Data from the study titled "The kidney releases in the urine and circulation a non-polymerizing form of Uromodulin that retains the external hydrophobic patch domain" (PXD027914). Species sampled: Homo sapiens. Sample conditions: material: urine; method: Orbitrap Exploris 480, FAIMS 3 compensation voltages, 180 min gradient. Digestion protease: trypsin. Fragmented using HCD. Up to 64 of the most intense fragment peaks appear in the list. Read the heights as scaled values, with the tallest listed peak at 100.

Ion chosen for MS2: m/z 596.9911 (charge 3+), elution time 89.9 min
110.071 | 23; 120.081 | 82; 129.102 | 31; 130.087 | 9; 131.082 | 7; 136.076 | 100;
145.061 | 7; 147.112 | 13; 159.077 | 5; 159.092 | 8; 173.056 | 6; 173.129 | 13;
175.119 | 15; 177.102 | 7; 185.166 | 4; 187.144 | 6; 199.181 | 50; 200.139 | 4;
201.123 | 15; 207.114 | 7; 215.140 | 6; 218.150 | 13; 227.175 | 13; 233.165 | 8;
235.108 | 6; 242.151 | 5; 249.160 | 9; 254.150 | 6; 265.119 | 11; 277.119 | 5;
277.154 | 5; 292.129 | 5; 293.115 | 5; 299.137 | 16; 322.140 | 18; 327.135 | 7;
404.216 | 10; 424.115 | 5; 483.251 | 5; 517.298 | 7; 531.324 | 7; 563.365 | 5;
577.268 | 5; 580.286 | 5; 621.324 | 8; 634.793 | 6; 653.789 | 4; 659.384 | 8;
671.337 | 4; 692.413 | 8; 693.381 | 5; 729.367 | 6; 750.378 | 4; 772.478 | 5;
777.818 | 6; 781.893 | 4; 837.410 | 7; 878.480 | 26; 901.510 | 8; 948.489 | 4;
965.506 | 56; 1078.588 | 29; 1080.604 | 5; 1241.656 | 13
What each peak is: 147.112 [y1], 563.365 [y4], 692.413 [y5], 878.480 [y7], 965.506 [y8], 483.251 [y8(2+)], 1078.588 [y9], 1241.656 [y10], 621.324 [y10(2+)], 781.893 [y13(2+)], 227.175 [b2], 129.102 [y1-H2O], 130.087 [y1-NH3], 948.489 [y8-NH3], 729.367 [y12-H2O(2+)], 199.181 [a2], 131.082 [internal SA-CO], 145.061 [internal SG], 159.077 [internal SA], 173.129 [internal LS-CO], 201.123 [internal LS], 207.114 [internal AY-CO], 235.108 [internal AY], 249.160 [internal YL-CO], 277.154 [internal YL], 299.137 [internal YY-CO], 322.140 [internal SAY], 327.135 [internal YY], 120.081 [imm(F)], 136.076 [imm(Y)]
Suggested sequence: LLSAYYLSGEEIFRK
Match confidence: 0.99
Modified residues: none
Molecular formula: C84H129N19O24
Theoretical neutral mass: 1787.9458 Da
Mass error: +3.2 ppm
Cleavages seen: 8 of 14
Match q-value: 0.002
From protein: Mannosyl-oligosaccharide 1,2-alpha-mannosidase IA (MAN1A1, P33908)
Protein positions: 289-303
Neutral mass: 1787.951 Da